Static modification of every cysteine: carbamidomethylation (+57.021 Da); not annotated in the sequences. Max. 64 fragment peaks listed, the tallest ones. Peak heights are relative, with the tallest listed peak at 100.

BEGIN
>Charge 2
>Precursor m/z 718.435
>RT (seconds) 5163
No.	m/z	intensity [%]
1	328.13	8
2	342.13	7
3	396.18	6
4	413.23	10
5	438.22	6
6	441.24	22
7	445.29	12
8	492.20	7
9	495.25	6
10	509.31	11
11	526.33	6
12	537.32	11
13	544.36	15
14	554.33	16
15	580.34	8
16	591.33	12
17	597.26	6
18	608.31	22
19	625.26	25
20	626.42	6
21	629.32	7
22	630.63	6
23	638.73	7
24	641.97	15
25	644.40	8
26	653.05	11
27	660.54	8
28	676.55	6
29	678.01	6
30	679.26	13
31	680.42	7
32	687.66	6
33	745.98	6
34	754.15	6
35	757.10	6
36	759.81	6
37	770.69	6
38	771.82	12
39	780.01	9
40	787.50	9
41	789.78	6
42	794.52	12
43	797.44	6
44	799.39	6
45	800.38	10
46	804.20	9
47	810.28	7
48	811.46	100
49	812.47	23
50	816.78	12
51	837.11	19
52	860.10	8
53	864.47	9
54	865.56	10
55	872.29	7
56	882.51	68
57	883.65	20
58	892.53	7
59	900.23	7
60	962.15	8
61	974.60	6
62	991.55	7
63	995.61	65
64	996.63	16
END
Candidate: VNNIIAPAVVKANL
Match confidence: secure, 99%
Formula: C65H114N18O18; Monoisotopic mass: 1434.8558 Da; From protein: Enolase 1-1 (eno101, P40370); Taxon: Schizosaccharomyces pombe; Residues whose order the peaks leave open: V1-N3, P7-V9, K11-N13
Peak labels:
328.13 → b3
413.23 → a4
441.24 → b4
445.29 → y4
537.32 → b5-NH3
544.36 → y5
554.33 → b5
608.31 → b6-NH3
625.26 → b6
653.05 → b13^2+
811.46 → y8
812.47 → y8 iso1
882.51 → y9
883.65 → y9 iso1
892.53 → b9
974.60 → b10-NH3
991.55 → b10
995.61 → y10
996.63 → y10 iso1

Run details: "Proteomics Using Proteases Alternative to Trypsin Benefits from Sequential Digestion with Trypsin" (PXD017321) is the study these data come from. The sample under study is from Schizosaccharomyces pombe OY26. Sample conditions: strain: oy26; material: whole cell lysate; extract: in-gel digest with AspN. Enzymatic digestion was performed using Asp-N. These are CID spectra acquired on LTQ Orbitrap Elite. Low-resolution MS/MS; allow 0.5 m/z on fragment masses.